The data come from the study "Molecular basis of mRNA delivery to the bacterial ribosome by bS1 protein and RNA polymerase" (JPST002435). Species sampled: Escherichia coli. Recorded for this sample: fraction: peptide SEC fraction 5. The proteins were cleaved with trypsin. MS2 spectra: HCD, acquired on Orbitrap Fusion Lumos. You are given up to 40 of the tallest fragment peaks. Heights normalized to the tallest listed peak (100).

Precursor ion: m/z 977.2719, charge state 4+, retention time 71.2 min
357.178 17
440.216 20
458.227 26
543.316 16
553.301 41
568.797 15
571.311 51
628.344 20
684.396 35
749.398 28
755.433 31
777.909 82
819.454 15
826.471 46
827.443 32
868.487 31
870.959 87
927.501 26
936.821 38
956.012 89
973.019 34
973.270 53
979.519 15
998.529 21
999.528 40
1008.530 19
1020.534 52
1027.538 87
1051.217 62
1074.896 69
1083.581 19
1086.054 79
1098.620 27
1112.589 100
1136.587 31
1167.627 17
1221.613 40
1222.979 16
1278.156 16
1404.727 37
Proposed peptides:
1. AGIDTIIAAGSKPGVIGDVMEGISVGTLFHAQATPLENR (99%)
PTMs: none; Formula: C171H281N47O55S; Monoisotopic mass: 3905.0357 Da; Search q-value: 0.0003; Source protein: Glutamate 5-kinase (proB, P0A7B7); Organism: Escherichia coli
Fragment assignments: {"b4": 357.178, "b5-18": 440.216, "b5": 458.227, "a6": 543.316, "b6-18": 553.301, "y10^2": 568.797, "b6": 571.311, "y5": 628.344, "b7": 684.396, "y13^2": 749.398, "b8": 755.433, "y14^2": 777.909, "b9": 826.471, "y15^2": 827.443, "b19^2": 868.487, "y16^2": 870.959, "y17^2": 927.501, "y27^3": 936.821, "y18^2": 956.012, "precursor-17^4": 973.019, "precursor-17^4 M+1": 973.270, "y28^3": 979.519, "b21^2": 998.529, "y9": 999.528, "y29^3": 1008.530, "y19^2": 1020.534, "y30^3": 1027.538, "y31^3": 1051.217, "y32^3": 1074.896, "b23^2": 1083.581, "y20^2": 1086.054, "b12": 1098.620, "y33^3": 1112.589, "y10": 1136.587, "b25-18^2": 1167.627, "y23^2": 1221.613, "y24^2": 1278.156, "y27^2": 1404.727}